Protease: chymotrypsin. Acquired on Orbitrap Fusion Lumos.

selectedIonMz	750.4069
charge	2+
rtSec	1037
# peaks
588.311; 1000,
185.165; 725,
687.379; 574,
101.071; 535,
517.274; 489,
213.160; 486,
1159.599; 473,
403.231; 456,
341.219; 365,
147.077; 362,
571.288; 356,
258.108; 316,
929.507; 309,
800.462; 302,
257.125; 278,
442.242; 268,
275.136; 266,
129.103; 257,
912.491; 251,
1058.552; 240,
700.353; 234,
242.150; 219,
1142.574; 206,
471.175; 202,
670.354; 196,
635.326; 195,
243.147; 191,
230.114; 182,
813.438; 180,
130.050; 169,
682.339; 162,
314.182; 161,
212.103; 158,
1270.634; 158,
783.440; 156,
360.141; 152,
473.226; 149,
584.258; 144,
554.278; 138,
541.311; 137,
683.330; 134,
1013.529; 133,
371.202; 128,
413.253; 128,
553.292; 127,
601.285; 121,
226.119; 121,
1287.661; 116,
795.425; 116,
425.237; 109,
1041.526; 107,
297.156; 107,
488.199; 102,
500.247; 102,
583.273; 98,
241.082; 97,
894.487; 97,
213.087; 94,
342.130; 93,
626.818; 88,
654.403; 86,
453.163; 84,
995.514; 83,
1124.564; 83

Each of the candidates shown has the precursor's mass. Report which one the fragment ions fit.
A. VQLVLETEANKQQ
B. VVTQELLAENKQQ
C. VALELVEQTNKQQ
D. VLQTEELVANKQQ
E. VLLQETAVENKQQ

The answer is D. How many b and y ions match? 8 for A, 4 for B, 4 for C, 15 for D and 6 for E.

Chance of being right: 99%
Annotation: Imm-Q 101.071; y1-NH3 130.050; y1 147.077; a2 185.165; int. QT-H2O 212.103; b2 213.160; int. QT 230.114; int. LQ 242.150; int. NK 243.147; y2-H2O 257.125; y2-NH3 258.108; y2 275.136; int. ANK 314.182; b3 341.219; int. TEE-H2O 342.130; int. TEE 360.141; int. NKQ 371.202; y3 403.231; int. VANK 413.253; b4-NH3 425.237; int. ANKQ 442.242; int. TEEL 473.226; int. QTEE 488.199; y4-NH3 500.247; y4 517.274; b5-NH3 554.278; y5-NH3 571.288; y5 588.311; y11-H2O^2 635.326; y6-NH3 670.354; b6-H2O 682.339; b6-NH3 683.330; y6 687.379; b6 700.353; y7-NH3 783.440; b7-H2O 795.425; y7 800.462; b7 813.438; b8-H2O 894.487; y8 929.507; y9-NH3 1041.526; y9 1058.552; y10-NH3 1142.574; y10 1159.599; y11-NH3 1270.634; y11 1287.661